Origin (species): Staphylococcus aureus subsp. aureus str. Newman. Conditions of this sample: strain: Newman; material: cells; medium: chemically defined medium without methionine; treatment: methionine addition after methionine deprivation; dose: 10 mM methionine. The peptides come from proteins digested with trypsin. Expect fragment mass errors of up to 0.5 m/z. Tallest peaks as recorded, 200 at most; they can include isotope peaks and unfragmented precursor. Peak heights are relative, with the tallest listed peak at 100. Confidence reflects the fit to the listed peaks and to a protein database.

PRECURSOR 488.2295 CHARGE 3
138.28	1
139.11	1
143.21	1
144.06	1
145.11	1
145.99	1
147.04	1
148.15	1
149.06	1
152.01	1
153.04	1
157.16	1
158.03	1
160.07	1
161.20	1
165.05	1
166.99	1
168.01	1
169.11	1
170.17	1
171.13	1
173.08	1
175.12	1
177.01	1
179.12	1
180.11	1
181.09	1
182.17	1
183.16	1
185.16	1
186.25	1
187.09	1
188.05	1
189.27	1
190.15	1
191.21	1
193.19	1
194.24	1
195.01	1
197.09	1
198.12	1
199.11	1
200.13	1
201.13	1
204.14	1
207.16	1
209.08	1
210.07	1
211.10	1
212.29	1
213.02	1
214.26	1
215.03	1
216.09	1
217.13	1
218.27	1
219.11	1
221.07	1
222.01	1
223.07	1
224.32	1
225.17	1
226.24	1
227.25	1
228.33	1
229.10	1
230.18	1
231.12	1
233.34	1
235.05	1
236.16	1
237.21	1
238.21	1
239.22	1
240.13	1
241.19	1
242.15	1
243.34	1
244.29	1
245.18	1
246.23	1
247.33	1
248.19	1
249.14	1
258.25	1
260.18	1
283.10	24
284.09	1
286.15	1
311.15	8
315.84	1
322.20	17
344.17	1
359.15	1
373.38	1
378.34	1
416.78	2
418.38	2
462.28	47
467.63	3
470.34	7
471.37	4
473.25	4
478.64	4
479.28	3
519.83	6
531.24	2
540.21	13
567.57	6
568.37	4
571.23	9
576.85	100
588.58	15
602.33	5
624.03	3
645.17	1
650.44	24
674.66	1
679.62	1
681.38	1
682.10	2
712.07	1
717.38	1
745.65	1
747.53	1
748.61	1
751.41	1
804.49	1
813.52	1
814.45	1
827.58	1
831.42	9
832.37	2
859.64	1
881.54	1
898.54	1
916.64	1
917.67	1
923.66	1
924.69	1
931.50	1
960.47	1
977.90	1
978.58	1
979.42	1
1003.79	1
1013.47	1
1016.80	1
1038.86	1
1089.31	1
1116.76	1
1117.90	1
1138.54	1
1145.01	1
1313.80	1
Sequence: YFNDPNFKDFR
Probability: 0.99
Elemental formula: C69H91N17O19 | Monoisotopic mass: 1461.6677 Da | Mass error: -0.7 ppm | Intensity explained: 68% | Protein: phosphoglycerate mutase (2,3-diphosphoglycerate-dependent) (NWMN_0367, A0A0H3K6X8)
Identified fragments: 322.20 (y2); 462.28 (y7^2); 519.83 (y8^2); 576.85 (y9^2); 650.44 (y10^2); 311.15 (b2); 540.21 (b4); 571.23 (b9^2); 283.10 (a2 or y4^2)